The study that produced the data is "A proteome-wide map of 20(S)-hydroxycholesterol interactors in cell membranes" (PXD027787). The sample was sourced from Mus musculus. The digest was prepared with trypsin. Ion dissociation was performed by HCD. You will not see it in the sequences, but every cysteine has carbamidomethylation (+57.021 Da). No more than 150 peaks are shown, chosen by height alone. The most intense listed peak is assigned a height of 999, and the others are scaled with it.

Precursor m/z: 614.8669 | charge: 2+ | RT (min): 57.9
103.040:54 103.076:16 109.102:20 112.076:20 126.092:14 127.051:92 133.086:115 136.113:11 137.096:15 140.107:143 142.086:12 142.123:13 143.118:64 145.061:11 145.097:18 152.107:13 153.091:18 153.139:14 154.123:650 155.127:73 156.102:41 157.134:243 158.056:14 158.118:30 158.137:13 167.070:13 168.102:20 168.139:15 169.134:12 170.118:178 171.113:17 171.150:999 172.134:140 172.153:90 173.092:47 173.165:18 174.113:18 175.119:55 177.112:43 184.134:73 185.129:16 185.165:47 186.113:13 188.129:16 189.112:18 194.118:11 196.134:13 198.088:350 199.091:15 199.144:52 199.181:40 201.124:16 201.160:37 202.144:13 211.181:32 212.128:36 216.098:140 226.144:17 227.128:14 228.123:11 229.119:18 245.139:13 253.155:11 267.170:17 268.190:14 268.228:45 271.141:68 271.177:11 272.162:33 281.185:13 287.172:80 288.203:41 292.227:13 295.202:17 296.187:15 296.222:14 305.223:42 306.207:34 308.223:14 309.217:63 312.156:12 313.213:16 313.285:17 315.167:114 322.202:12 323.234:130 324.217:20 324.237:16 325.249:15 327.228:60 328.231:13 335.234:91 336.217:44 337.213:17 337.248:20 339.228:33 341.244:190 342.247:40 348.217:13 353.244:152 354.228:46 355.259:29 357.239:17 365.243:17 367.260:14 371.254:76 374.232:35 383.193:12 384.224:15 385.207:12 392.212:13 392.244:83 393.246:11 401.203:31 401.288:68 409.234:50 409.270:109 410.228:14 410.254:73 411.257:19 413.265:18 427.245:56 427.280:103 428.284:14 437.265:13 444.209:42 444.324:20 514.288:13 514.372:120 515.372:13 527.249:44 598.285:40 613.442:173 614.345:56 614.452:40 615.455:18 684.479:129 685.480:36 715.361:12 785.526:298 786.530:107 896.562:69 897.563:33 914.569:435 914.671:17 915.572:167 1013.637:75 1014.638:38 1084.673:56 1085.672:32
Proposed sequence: [+43.0058]-TAVETAVLLLR
How sure: good, 90%
Modified residues: carbamylation on the N-terminus | Chemical formula: C54H97N15O17 | Precursor mass error: +0.5 ppm | Backbone bonds with an ion: 9 of 10 | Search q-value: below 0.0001 | Source protein: T-complex protein 1 subunit gamma (Cct3, P80318) | Species: Mus musculus | Order not shown by the fragments: A6-V7
Fragment ions: 145.06 -> b(1), 175.12 -> y(1), 198.09 -> b(2)-H2O, 199.09 -> b(2)-H2O 13C, 216.10 -> b(2), 271.18 -> y(2)-NH3, 272.16 -> internal TAV, 287.17 -> a(3), 288.20 -> y(2), 315.17 -> b(3), 401.20 -> internal AVET, 401.29 -> y(3), 444.21 -> b(4), 514.37 -> y(4), 515.37 -> y(4) 13C, 527.25 -> b(5)-H2O, 598.29 -> b(6)-H2O, 684.48 -> y(6), 685.48 -> y(6) 13C, 715.36 -> b(7), 785.53 -> y(7), 786.53 -> y(7) 13C, 896.56 -> y(8)-H2O, 897.56 -> y(8)-H2O 13C, 914.57 -> y(8), 915.57 -> y(8) 13C, 1013.64 -> y(9), 1014.64 -> y(9) 13C, 1084.67 -> y(10), 1085.67 -> y(10) 13C